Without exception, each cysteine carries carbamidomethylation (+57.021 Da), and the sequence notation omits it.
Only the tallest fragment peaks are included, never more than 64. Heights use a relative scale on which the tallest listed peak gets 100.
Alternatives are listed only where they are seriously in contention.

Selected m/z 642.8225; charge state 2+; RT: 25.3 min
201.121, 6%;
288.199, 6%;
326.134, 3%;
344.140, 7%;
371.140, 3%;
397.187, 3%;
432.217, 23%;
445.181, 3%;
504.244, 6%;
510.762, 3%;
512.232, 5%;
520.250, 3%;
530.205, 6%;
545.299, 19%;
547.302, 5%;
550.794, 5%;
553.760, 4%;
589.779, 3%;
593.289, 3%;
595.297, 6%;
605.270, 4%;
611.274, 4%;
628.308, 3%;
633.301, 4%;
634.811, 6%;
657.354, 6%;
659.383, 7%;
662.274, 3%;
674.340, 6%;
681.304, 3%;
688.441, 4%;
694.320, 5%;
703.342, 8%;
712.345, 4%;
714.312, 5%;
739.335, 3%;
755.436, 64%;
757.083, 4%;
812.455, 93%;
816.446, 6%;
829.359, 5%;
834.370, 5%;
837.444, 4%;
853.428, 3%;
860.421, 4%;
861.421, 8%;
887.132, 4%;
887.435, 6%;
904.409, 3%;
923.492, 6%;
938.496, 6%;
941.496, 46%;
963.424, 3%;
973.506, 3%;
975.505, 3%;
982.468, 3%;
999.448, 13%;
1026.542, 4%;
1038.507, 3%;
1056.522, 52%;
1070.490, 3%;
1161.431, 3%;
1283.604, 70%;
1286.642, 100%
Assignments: {"a2": 201.121, "b3-18": 326.134, "b3": 344.140, "y3": 432.217, "y9-17^2+": 520.250, "b5": 530.205, "y4": 545.299, "y6": 755.436, "y7": 812.455, "b8": 853.428, "y8-18": 923.492, "y8": 941.496, "b9": 982.468, "y9-18": 1038.507, "y9": 1056.522}
Candidate: DLDEGPIIEQR [99%]
Explained intensity: 47%
Bond coverage: 7 of 10
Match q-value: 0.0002
Protein's organism: Periconia digitata
Measured neutral mass: 1283.630 Da

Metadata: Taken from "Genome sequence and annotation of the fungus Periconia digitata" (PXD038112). Sample: Periconia digitata. Sample conditions: strain: Y3 (CNCM I-4278); material: mycelium. Peptides were produced with trypsin as the protease. Run on timsTOF Pro.